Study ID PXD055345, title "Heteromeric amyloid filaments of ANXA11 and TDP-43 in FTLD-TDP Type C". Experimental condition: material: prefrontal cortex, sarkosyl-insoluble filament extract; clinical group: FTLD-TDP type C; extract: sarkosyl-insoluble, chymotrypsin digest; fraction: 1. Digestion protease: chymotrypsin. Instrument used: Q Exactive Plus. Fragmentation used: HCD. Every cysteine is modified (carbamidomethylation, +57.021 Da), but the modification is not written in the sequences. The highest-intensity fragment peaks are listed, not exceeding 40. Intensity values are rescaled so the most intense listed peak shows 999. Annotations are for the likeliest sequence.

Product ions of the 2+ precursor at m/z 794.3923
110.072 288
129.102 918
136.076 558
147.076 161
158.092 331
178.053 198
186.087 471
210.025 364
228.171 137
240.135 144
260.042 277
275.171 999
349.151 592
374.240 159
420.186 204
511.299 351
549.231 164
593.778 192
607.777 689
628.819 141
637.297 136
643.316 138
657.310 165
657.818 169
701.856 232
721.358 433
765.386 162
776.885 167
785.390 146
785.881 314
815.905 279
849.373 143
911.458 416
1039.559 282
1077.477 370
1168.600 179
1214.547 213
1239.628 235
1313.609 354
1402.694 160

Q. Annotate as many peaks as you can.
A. y1 +Q at 147.08, y2 +K at 275.17, y3 +V at 374.24, y4 +H at 511.30, y8 at 911.46, y9 +K at 1039.56, y10 +E at 1168.60, y11 +A at 1239.63, y12 +Y at 1402.69, y12(2+) at 701.86, b2 +NA at 186.09, b3 +Y at 349.15, b4 +A at 420.19, b5 +E at 549.23, b8 +KGD at 849.37, b10 +ID at 1077.48, b11 +H at 1214.55, b11(2+) at 607.78, b12 +V at 1313.61, b12(2+) at 657.31, b13(2+) +K at 721.36, a2 at 158.09, p-H2O(2+) at 785.39, p-NH3(2+) at 785.88, int(VK) at 228.17, imm H at 110.07, imm Y at 136.08

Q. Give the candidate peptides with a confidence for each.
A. NAYAEKGDIDHVKQ
Posterior probability: 99%
Next best: -

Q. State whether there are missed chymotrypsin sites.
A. The chain stayed uncut after Y3, which makes 1.